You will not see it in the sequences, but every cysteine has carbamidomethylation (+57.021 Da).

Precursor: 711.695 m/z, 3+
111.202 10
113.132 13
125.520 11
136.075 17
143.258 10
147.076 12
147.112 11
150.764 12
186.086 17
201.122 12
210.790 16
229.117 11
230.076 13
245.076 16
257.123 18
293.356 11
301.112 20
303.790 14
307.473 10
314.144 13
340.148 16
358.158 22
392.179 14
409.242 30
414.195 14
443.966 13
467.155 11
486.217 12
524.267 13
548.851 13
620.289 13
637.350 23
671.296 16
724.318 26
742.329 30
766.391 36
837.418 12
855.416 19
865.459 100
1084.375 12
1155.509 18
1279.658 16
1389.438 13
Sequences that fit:
1. EDLQGQAIANDIVELDYVK - confident, 99%
PTMs: none
Monoisotopic mass: 2132.0637 Da
Intensity explained: 71%
Protein: Uncharacterized protein LOC116290932 (LOC116290932, A0A6P8HBW4)
Position in protein: 222-240
Observed mass: 2132.063 Da
Residues the ladder does not order: E1-D2, G5-Q6, A9-D11, Y17-V18
Peak assignments: y7 (865.459), y6 (766.391), y3 (409.242), b7 (742.329), b7-H2O (724.318), y5 (637.350), b3 (358.158), internal AND (301.112), b8 (855.416), b11 (1155.509), internal GQA (257.123), internal QG (186.086), imm. Y (136.075), b2 (245.076), b6 (671.296), b3-H2O (340.148), internal LDY (392.179), internal DLQG (414.195), y4 (524.267), internal ND (230.076), internal QGQ (314.144), b4 (486.217), internal DL-CO (201.122), internal DL (229.117), y1 (147.112)

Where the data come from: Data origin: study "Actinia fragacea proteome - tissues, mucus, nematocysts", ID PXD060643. Source organism: Actinia fragacea. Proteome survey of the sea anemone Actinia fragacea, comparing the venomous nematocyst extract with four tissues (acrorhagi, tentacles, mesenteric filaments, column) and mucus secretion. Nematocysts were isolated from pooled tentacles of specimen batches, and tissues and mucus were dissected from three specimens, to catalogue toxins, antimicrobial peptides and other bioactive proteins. Conditions of this sample: extract: SDT buffer protein extract, trypsin digest. Protease: trypsin. The instrument was Q Exactive HF.